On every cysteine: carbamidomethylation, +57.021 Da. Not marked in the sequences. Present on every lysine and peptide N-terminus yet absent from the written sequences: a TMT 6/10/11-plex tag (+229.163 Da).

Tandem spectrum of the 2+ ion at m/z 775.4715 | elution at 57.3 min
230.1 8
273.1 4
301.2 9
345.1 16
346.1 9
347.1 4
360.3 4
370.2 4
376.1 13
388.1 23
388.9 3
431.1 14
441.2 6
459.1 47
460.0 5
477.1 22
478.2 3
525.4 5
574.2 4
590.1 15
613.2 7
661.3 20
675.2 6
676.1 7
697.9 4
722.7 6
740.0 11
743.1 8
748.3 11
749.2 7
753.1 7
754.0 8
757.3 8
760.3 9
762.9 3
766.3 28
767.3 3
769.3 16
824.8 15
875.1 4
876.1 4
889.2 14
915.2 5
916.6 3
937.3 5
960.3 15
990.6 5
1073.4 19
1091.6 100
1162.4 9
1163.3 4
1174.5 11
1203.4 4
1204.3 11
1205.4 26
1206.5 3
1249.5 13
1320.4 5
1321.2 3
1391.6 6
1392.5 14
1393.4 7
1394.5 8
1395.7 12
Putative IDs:
- ASAPGYLAITK | firm, 99%
Modifications: only the fixed ones; Theoretical neutral mass: 1548.9281 Da; Precursor error: +0.2 ppm; Bonds covered: 8 of 10; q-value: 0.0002; From protein: Carboxypeptidase E (Cpe, Q00493); Protein positions: 423-433
Identified fragments: 376.1 = y(1), 477.1 = y(2), 590.1 = y(3), 661.3 = y(4), 1091.6 = y(8), 1162.4 = y(9), 1249.5 = y(10), 301.2 = b(1), 388.1 = b(2), 459.1 = b(3), 613.2 = b(5), 889.2 = b(7), 960.3 = b(8), 1073.4 = b(9), 1174.5 = b(10), 757.3 = y(5)-NH3, 370.2 = b(2)-H2O, 441.2 = b(3)-H2O, 273.1 = a(1), 431.1 = a(3), 748.3 = a(6), 766.3 = parent-H2O++, 388.9 = b(2) M+1, 478.2 = y(2) M+1, 1163.3 = y(9) M+1

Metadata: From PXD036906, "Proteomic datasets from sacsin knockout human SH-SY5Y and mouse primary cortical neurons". Species of origin: Mus musculus. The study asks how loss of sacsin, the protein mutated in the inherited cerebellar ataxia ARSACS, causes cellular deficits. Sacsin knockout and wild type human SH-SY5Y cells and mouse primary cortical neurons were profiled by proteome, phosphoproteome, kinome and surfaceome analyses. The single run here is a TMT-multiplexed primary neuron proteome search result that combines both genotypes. The sample was digested using trypsin. Spectra were acquired by CID fragmentation. Expect fragment mass errors of up to 0.5 m/z.